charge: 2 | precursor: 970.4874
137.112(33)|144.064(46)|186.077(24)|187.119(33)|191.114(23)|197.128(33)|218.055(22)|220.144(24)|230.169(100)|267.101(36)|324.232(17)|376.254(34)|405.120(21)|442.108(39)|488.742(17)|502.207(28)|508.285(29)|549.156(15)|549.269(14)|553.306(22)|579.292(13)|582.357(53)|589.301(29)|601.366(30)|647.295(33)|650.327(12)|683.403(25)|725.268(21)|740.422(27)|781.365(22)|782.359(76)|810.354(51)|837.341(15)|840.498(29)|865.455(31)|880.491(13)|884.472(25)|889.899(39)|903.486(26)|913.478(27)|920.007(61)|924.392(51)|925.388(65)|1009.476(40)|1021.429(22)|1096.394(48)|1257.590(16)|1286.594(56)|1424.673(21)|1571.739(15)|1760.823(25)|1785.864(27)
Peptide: (tmtpro)-AC(cam)NC(cam)NLYGTMK(tmtpro)
Probability: 0.99
Theoretical neutral mass: 1938.9611 Da
Precursor error: -0.4 ppm
Cleavages seen: 8 of 10
Organism: Homo sapiens
Neutral mass: 1938.960 Da
Assignments: 376.254 b(1) | 508.285 a(2) | 582.357 y(2) | 650.327 b(3) | 683.403 y(3) | 740.422 y(4) | 782.359 a(4) | 810.354 b(4) | 903.486 y(5) | 924.392 b(5)

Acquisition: The analysed material came from Homo sapiens. Recorded for this sample: run type: fraction series; material: spinal cord tissue; extract: high-pH reversed-phase peptide fraction; fraction: 05. Proteolysis: trypsin. The fragmentation method was HCD, and the measurements were made on Orbitrap Astral.